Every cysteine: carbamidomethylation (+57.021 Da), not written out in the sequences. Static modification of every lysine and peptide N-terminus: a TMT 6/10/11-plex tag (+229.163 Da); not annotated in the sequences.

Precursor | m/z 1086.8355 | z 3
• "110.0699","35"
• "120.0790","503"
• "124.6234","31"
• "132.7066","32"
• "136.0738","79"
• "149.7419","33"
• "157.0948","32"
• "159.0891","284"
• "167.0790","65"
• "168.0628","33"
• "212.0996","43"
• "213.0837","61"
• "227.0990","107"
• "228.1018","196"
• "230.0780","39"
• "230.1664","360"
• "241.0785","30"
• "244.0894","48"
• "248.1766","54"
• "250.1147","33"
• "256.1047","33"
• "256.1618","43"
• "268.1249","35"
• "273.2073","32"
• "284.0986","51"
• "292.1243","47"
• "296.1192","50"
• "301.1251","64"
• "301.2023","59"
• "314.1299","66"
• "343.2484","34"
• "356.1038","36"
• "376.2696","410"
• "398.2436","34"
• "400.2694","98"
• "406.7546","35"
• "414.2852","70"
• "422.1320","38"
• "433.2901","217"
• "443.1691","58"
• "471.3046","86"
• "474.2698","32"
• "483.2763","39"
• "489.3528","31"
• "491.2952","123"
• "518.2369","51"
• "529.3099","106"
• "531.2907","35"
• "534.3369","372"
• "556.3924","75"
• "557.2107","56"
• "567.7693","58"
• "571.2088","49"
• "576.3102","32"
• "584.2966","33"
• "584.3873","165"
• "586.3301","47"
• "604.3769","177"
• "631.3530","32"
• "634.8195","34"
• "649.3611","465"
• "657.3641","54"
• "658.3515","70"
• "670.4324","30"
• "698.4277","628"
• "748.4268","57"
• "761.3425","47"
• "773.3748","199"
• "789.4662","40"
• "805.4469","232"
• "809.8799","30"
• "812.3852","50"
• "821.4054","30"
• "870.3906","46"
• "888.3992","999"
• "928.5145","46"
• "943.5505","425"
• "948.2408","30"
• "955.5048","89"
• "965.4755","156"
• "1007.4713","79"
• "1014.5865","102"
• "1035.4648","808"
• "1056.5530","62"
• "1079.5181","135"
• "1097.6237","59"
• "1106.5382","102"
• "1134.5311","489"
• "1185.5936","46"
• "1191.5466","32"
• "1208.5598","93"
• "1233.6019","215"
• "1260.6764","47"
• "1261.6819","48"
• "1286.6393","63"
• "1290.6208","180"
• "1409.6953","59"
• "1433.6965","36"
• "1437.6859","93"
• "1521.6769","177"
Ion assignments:
ion	m/z
Imm-F	120.0790
internal VG	157.0948
Imm-W	159.0891
internal NP	212.0996
whole tag	230.1664
internal EN	244.0894
internal VVG	256.1618
a1	273.2073
internal PSE-H2O	296.1192
internal WN	301.1251
b1	301.2023
internal PSE	314.1299
y1	376.2696
b2	400.2694
y2	433.2901
internal PSEE	443.1691
b3	529.3099
y3	534.3369
internal PSEEN	557.2107
y4-H2O	631.3530
y4	649.3611
b4	658.3515
y5	748.4268
y12^2	761.3425
b5	773.3748
y6	805.4469
b6-H2O	870.3906
b6	888.3992
y7	965.4755
a7	1007.4713
b7	1035.4648
y8	1079.5181
a8	1106.5382
b8	1134.5311
y9	1208.5598
b9	1233.6019
b10	1290.6208
a11	1409.6953
b11	1437.6859
y12	1521.6769
Assignment: AVEEDDFVVGFWNPSEENCGVDTGK, 99%
PTMs: only the fixed ones
Precursor error: -11.7 ppm
Explained intensity: 64%
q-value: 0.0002
From protein: Endoribonuclease Dicer (Dicer1, Q8R418)
Protein positions: 1513-1537
Observed mass: 3257.485 Da
Residues the ladder does not order: W12-N13, P14-E16

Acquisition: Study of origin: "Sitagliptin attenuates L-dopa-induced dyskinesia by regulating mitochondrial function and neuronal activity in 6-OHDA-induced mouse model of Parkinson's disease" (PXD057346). organism=Mus musculus. Recorded for this sample: run type: fraction series; material: striatum; mixed conditions: vehicle + L-dopa and sitagliptin + L-dopa; fraction: fraction 07. The proteins underwent trypsin digestion. Acquisition details: instrument Orbitrap Exploris 240, fragmentation HCD.